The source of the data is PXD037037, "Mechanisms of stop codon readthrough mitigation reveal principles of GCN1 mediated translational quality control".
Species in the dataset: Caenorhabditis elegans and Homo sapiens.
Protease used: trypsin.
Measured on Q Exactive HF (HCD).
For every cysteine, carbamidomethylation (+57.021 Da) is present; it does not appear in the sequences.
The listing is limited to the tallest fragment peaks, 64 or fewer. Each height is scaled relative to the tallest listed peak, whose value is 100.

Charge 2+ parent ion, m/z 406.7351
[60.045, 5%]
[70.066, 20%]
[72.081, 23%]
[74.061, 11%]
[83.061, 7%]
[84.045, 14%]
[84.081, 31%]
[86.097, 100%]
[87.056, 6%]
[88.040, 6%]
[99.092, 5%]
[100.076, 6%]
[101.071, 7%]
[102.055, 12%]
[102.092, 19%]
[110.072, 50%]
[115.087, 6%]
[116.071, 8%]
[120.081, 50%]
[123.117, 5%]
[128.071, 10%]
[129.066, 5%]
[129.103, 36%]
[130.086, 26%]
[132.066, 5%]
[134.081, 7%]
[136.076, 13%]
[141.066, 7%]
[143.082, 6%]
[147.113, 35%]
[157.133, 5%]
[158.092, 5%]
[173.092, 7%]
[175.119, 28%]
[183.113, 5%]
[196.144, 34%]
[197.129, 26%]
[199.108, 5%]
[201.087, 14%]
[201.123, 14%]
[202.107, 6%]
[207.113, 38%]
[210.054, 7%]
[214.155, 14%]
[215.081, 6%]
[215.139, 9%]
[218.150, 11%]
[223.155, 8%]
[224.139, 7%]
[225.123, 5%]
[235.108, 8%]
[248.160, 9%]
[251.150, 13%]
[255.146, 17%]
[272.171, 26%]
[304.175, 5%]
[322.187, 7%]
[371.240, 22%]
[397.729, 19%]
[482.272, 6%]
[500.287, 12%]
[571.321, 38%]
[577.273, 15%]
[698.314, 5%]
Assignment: QLAEVPR (99%)
Molecular formula: C35H61N11O11; Matched intensity: 38%; Backbone bonds with an ion: 5 of 6; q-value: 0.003; Source protein: ABC transporter domain-containing protein (pmp-4, O45730); Species: Caenorhabditis elegans; Order not fixed by the main ion series: Q1-L2
Labelled peaks: 86.097 -> imm L/I | 571.321 -> y5 | 175.119 -> y1 | 272.171 -> y2 | 72.081 -> imm V | 371.240 -> y3 | 70.066 -> imm P | 397.729 -> p-H2O++ | 255.146 -> y2-NH3 | 84.045 -> imm E-H2O | 214.155 -> a2 | 102.055 -> imm E | 500.287 -> y4 | 224.139 -> b2-H2O | 101.071 -> a1 | 482.272 -> y4-H2O | 225.123 -> b2-NH3 | 158.092 -> y1-NH3